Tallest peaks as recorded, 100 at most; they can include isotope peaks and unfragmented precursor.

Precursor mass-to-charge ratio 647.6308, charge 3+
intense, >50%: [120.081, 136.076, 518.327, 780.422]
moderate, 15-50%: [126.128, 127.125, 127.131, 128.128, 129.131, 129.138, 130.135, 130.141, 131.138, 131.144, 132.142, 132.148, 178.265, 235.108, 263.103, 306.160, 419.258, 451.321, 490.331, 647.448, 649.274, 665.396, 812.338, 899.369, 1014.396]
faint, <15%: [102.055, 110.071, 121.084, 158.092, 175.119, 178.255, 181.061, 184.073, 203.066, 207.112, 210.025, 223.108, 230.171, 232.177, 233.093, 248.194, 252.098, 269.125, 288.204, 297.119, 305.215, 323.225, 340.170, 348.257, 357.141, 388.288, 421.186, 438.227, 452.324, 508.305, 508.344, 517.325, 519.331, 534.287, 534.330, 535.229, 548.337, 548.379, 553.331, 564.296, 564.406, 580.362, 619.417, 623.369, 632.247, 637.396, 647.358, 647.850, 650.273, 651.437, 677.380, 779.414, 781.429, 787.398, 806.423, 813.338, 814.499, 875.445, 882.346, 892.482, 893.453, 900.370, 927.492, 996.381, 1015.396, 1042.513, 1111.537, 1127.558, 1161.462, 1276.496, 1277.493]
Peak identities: 175.119 is y1 +R, 306.160 is y2 +M, 421.186 is y3 +D, 535.229 is y4 +N, 649.274 is y5 +N, 812.338 is y6 +Y, 899.369 is y7 +S, 1014.396 is y8 +D, 1161.462 is y9 +F, 1276.496 is y10 +D, 419.258 is b1 +(tmtpro)-N, 518.327 is b2 +V, 665.396 is b3 +F, 780.422 is b4 +D, 927.492 is b5 +F, 1042.513 is b6 +D, 158.092 is y1-NH3, 632.247 is y5-NH3, 882.346 is y7-NH3, 996.381 is y8-H2O, 1111.537 is b7-H2O, 490.331 is a2, 637.396 is a3, 203.066 is int(DS), 235.108 is int(FD-CO), 263.103 is int(FD), 120.081 is imm F, 136.076 is imm Y, 305.215 is intact tag, 126.128 is reporter ion, 127.125 is reporter ion, 127.131 is reporter ion, 128.128 is reporter ion, 129.131 is reporter ion, 129.138 is reporter ion, 130.135 is reporter ion, 130.141 is reporter ion, 131.138 is reporter ion, 131.144 is reporter ion, 132.142 is reporter ion, 132.148 is reporter ion, 121.084 is imm F 13C, 519.331 is b2 13C, 650.273 is y5 13C, 781.429 is b4 13C, 813.338 is y6 13C, 900.370 is y7 13C, 1015.396 is y8 13C, 1277.493 is y10 13C
ID: (tmtpro)-NVFDFDSYNNDMR (near certain, 99%)
PTMs: a TMTpro tag on the N-terminus
Elemental formula: C78[13C]7H122N20[15N]2O28S
Error: +0.5 ppm
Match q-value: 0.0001
Taxon: Mus musculus
Neutral mass: 1939.871 Da
Residues whose order the peaks leave open: none

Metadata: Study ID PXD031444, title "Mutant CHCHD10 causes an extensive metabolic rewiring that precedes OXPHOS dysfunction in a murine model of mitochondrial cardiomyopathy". The sample was sourced from Mus musculus. The sample was digested using trypsin. Acquisition details: instrument Orbitrap Fusion Lumos, fragmentation HCD.